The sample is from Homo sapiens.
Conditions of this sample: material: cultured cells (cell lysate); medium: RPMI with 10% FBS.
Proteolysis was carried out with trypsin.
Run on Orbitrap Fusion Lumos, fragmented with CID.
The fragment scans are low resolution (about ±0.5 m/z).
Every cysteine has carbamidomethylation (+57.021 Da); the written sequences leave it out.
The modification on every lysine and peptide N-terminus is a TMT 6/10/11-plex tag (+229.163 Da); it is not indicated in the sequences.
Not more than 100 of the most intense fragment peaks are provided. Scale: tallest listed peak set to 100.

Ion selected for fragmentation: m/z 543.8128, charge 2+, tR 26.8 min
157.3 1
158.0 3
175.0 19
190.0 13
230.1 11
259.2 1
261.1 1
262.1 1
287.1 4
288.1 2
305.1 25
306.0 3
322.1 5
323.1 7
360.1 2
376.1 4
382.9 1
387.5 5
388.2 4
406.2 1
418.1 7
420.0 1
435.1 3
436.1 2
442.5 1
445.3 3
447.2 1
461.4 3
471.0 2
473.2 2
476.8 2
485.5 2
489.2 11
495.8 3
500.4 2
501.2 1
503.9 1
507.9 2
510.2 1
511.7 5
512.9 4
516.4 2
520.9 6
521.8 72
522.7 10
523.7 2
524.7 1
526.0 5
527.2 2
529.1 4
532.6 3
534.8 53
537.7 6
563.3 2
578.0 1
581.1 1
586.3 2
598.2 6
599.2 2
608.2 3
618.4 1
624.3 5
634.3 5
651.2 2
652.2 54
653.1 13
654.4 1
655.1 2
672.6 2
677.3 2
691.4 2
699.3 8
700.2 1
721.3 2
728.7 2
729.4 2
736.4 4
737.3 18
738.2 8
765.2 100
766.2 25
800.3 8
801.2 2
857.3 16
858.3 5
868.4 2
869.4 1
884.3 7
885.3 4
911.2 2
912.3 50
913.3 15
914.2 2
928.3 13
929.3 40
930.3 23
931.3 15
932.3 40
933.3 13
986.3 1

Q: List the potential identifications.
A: GTTYIFR
Match probability: 0.99

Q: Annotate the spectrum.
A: 158.0 (y1-NH3+); 175.0 (y1+); 287.1 (b1+); 305.1 (y2-NH3+); 322.1 (y2+); 360.1 (a2+); 388.2 (b2+); 418.1 (y3-NH3+); 435.1 (y3+); 471.0 (b3-H2O+); 489.2 (b3+); 534.8 (parent-H2O++); 598.2 (y4+); 599.2 (y4+ M+1); 634.3 (b4-H2O+); 652.2 (b4+); 653.1 (b4+ M+1); 699.3 (y5+); 700.2 (y5+ M+1); 737.3 (a5+); 765.2 (b5+); 766.2 (b5+ M+1); 800.3 (y6+); 801.2 (y6+ M+1); 912.3 (b6+); 913.3 (b6+ M+1)

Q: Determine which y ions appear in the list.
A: y1, y2, y3, y4, y5 and y6.

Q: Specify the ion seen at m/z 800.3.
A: The ion y6+ gives the peak at m/z 800.3; it corresponds to the last 6 residues (TTYIFR), charge 1+.

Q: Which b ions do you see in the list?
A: b1, b2, b3, b4, b5 and b6.